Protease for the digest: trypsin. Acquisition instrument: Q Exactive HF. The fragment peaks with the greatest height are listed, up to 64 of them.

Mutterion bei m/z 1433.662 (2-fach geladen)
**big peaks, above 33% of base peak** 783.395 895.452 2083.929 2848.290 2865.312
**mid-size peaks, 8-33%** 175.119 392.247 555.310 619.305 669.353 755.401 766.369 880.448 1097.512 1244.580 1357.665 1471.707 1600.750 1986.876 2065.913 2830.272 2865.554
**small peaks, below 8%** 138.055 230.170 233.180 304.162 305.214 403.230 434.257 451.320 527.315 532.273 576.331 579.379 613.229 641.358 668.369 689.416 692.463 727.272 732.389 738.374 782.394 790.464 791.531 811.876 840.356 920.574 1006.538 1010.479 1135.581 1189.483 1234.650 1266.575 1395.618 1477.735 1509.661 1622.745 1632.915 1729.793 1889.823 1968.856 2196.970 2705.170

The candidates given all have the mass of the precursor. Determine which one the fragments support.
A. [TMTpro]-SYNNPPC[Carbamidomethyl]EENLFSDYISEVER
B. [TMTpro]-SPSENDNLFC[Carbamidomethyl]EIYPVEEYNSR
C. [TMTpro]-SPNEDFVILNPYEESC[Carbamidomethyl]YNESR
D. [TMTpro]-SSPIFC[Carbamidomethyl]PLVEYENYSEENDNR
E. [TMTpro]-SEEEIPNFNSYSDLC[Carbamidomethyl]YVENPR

A, i.e. [TMTpro]-SYNNPPC[Carbamidomethyl]EENLFSDYISEVER.

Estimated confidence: almost certain, 99%
What each peak is: 175.119 y1; 304.162 y2; 403.230 y3; 532.273 y4; 619.305 y5; 732.389 y6; 895.452 y7; 1010.479 y8; 1097.512 y9; 1244.580 y10; 1357.665 y11; 1471.707 y12; 1600.750 y13; 1729.793 y14; 1889.823 y15; 1986.876 y16; 2083.929 y17; 392.247 b1; 555.310 b2; 669.353 b3; 783.395 b4; 880.448 b5; 1266.575 b8; 1395.618 b9; 1509.661 b10; 1622.745 b11; 1968.856 y16-H2O; 2065.913 y17-H2O; 766.369 b4-NH3; 527.315 a2; 641.358 a3; 755.401 a4; 613.229 internal PPC[Carbamidomethyl]EE; 727.272 internal PPC[Carbamidomethyl]EEN; 305.214 tag ion